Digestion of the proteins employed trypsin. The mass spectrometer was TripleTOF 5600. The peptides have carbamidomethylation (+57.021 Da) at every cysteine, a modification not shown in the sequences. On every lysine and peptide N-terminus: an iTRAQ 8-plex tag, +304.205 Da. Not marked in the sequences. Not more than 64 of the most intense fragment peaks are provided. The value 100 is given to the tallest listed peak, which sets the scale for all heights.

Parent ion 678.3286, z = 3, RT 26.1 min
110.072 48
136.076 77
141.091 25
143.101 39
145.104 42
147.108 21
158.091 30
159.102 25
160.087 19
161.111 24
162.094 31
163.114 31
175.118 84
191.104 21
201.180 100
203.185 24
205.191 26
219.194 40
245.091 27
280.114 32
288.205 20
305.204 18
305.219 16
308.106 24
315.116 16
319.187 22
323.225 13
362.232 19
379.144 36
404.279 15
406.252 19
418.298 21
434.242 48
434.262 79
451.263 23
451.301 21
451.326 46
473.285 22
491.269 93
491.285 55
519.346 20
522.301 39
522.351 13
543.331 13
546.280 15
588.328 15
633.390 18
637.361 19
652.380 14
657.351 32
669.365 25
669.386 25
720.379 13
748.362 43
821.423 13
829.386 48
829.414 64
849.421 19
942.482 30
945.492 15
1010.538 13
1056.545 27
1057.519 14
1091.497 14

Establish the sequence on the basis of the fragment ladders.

The uncharged mass of the precursor at m/z 678.3286 (3+) is 2031.964 Da.

From the C-terminus, the y series, with water plus one proton (19.018) as its origin:
y1 175.118: +156.100 = R
y2 288.205: +113.087 = L/I
y3 451.263: +163.058 = Y
y4 522.301: +71.038 = A
y5 669.365: +147.064 = F
y6 829.414: +160.049 = C(+57.02)
y7 942.482: +113.068 = L/I
End of the y ladder to MH+: 1090.49 = an unassigned stretch

Take a proton (1.007) as the start and read the b series from the N-terminus:
b1 434.262: +433.255 = E with the terminal +304.21
b2 491.269: +57.007 = G
b3 588.328: +97.059 = P
b4 748.362: +160.034 = C(+57.02)
b5 849.421: +101.059 = T

The complement of y 942.482 lies 242.08 from b 849.421: an unassigned stretch

Putting the steps together: EGPCT<gap 242.08>LCFAYLR. This is not a full sequence. L = Leu or Ile.

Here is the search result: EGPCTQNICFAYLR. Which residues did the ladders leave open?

242.08 = QN (calculated 242.102)
The peptide's calculated mass is 2031.981 Da.

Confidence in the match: near certain, 99%
Matched peaks:
m/z 175.118: y1 +R
m/z 288.205: y2 +L
m/z 451.263: y3 +Y
m/z 522.301: y4 +A
m/z 669.365: y5 +F
m/z 829.414: y6 +C
m/z 942.482: y7 +I
m/z 1056.545: y8 +N
m/z 434.262: b1 +E
m/z 491.269: b2 +G
m/z 588.328: b3 +P
m/z 748.362: b4 +C
m/z 849.421: b5 +T
m/z 1091.497: b7 +QN
m/z 158.091: y1-NH3
m/z 434.242: y3-NH3
m/z 379.144: int. CFA
m/z 136.076: Y immonium